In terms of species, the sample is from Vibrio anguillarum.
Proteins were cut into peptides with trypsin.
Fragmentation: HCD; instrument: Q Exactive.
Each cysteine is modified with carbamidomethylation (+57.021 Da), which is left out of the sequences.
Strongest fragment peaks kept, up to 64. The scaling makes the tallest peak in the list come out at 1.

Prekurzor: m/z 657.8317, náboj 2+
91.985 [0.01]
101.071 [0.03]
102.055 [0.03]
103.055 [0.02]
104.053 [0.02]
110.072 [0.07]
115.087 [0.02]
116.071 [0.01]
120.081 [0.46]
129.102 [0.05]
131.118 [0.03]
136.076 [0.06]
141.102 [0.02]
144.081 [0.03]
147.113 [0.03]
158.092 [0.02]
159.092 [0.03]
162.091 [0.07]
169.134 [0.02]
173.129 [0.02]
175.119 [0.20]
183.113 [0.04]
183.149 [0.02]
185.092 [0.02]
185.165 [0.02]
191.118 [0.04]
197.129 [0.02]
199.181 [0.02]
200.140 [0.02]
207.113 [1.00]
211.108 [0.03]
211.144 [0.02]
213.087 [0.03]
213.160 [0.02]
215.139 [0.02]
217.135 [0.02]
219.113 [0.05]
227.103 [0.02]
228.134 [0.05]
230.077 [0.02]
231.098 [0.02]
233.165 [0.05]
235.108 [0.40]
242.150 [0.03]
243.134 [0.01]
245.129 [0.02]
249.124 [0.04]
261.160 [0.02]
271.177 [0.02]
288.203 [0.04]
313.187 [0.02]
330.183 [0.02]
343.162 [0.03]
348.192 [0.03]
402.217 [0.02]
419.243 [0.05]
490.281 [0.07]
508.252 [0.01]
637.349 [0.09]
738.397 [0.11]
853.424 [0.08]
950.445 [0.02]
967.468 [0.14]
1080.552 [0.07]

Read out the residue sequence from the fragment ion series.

The precursor at m/z 657.8317 with charge 2+ has a neutral mass of 1313.649 Da.

y ladder, read from the C-terminal end, beginning with water plus a proton (19.018):
y1 175.119: +156.101 = R
y2 288.203: +113.084 = L/I
y3 419.243: +131.040 = M
y4 490.281: +71.038 = A
y5 637.349: +147.068 = F
y6 738.397: +101.048 = T
y7 853.424: +115.027 = D
y8 967.468: +114.044 = N
y9 1080.552: +113.084 = L/I
From the final y ion to the full peptide (MH+): 234.10 = a gap that fits A + Y, or F + S, or H + P (order open)

b series, read from the N-terminus, starting from a proton (1.007):
b2 235.108: +234.101 = a gap that fits A + Y, or F + S, or H + P (order open)
b3 348.192: +113.084 = L/I

Combined: [234.101]LNDTFAMLR. These steps give only the mass of each gap. Any L could be I.

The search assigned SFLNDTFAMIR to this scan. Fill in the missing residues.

- SF: calculated 234.100, observed 234.101
The whole peptide comes to 1313.644 Da, against 1313.649 measured.

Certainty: 99%
Fragment matches:
207.113	a2
120.081	imm. F
235.108	b2
175.119	y1
967.468	y8
738.397	y6
637.349	y5
853.424	y7
1080.552	y9
490.281	y4
228.134	internal LN
233.165	internal FL-CO
219.113	internal FA
419.243	y3
288.203	y2
191.118	internal FA-CO
249.124	internal TF
343.162	internal LND
348.192	b3
271.177	y2-NH3
230.077	internal ND
402.217	y3-NH3
950.445	y8-NH3
104.053	imm. M
330.183	b3-H2O
158.092	y1-NH3
261.160	internal FL
200.140	internal LN-CO